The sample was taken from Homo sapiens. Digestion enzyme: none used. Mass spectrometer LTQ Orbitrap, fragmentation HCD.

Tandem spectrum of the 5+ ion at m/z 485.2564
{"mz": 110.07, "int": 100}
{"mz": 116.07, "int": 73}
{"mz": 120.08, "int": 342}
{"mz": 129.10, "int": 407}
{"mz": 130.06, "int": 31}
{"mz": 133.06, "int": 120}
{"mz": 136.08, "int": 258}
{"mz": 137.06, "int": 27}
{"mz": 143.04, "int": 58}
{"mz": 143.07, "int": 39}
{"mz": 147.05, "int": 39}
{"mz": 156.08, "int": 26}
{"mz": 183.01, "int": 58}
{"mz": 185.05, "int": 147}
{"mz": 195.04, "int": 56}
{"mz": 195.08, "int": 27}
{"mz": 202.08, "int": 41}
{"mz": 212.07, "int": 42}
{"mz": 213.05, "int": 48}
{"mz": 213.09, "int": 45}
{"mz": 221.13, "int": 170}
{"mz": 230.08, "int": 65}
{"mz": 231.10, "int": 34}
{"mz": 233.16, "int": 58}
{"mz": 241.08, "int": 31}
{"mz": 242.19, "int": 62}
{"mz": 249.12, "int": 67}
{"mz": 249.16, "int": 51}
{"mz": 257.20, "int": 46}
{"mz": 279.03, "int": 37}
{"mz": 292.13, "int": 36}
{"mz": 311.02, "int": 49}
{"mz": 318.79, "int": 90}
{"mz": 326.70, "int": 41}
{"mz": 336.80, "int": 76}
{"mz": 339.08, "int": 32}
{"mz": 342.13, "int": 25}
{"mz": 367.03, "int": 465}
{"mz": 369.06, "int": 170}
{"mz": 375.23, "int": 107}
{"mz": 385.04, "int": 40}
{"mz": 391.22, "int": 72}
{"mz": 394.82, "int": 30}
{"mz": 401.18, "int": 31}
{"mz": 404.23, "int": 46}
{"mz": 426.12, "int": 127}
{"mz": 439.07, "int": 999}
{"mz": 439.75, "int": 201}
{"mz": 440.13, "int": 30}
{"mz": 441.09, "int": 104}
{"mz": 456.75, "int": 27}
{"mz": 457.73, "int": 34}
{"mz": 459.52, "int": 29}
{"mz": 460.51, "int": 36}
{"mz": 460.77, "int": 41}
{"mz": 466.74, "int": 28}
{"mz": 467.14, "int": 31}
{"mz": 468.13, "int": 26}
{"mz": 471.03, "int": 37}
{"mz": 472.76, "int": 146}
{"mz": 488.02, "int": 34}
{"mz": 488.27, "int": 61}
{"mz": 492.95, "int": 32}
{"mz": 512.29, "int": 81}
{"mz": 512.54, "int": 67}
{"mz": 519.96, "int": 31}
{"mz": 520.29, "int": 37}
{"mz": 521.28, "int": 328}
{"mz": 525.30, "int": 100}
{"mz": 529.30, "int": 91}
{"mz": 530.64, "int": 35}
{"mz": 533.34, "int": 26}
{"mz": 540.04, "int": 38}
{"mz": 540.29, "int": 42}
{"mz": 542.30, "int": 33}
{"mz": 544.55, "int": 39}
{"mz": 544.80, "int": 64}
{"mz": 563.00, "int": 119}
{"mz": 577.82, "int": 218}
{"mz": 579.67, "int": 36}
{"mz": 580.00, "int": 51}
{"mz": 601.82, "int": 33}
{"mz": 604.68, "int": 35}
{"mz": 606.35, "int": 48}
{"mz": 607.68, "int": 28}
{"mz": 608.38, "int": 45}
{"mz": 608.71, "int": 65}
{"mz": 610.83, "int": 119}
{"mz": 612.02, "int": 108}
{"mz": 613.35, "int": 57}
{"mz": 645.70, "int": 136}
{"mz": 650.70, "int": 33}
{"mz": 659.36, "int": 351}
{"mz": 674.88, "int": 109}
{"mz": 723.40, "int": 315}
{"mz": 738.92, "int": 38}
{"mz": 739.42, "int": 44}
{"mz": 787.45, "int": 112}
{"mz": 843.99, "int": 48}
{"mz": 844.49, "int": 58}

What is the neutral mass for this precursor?
That works out to 2421.246 Da: (m/z − 1.00728) × 5.

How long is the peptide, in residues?
19 amino acid residues.

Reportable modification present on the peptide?
No, none to report.

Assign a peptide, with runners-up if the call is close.
DNEETFLKKYLYEIARRHP
Probability correct: 99%

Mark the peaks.
116.07 -> y1 +P | 375.23 -> y6²⁺ | 439.75 -> y7²⁺ +E | 521.28 -> y8²⁺ +Y | 577.82 -> y9²⁺ +L | 659.36 -> y10²⁺ +Y | 723.40 -> y11²⁺ +K | 787.45 -> y12²⁺ +K | 525.30 -> y12³⁺ | 843.99 -> y13²⁺ +L | 563.00 -> y13³⁺ | 612.02 -> y14³⁺ +F | 645.70 -> y15³⁺ +T | 230.08 -> b2 +DN | 212.07 -> b2-H2O | 213.05 -> b2-NH3 | 202.08 -> a2 | 533.34 -> LKKY internal | 110.07 -> imm(H) | 120.08 -> imm(F) | 136.08 -> imm(Y) | 844.49 -> y13²⁺ M+1

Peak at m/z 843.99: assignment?
For m/z 843.99, the assignment is y13²⁺: the last 13 residues (LKKYLYEIARRHP), charge 2+.